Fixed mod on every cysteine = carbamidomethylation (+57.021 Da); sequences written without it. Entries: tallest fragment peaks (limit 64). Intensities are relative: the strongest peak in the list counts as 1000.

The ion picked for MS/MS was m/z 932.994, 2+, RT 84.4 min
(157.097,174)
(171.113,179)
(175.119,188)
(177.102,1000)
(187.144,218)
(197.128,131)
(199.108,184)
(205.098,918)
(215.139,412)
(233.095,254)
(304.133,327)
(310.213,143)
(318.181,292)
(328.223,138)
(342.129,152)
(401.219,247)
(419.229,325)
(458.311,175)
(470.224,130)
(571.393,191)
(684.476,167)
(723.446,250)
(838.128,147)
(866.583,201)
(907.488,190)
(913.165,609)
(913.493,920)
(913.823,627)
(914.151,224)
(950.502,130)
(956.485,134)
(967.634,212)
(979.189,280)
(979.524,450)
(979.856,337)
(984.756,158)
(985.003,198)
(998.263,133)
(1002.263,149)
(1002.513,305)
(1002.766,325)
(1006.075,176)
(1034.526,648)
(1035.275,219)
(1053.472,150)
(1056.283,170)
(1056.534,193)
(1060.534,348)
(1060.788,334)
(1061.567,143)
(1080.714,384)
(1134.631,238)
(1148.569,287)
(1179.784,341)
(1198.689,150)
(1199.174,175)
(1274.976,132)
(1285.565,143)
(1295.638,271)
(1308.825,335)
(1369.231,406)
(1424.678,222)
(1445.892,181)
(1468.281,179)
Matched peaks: 175.119 y1, 1034.526 y9, 1148.569 y10, 1295.638 y11, 1424.678 y12, 328.223 b3, 310.213 b3-H2O
Sequences that fit:
1. LLTIEFNPDYAAITQR, probability 0.80
2. LTLIEFNPDYAAITQR, probability 0.10
These differ by one swap of neighbours.
Measured neutral mass: 1863.973 Da

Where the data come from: Species: Bos taurus. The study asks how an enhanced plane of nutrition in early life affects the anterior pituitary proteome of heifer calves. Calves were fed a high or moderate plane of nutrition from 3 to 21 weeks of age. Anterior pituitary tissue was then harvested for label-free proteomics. Sample conditions: material: anterior pituitary; time: 21 weeks of age. Peptides were produced with trypsin as the protease. Instrument: Q Exactive HF, HCD.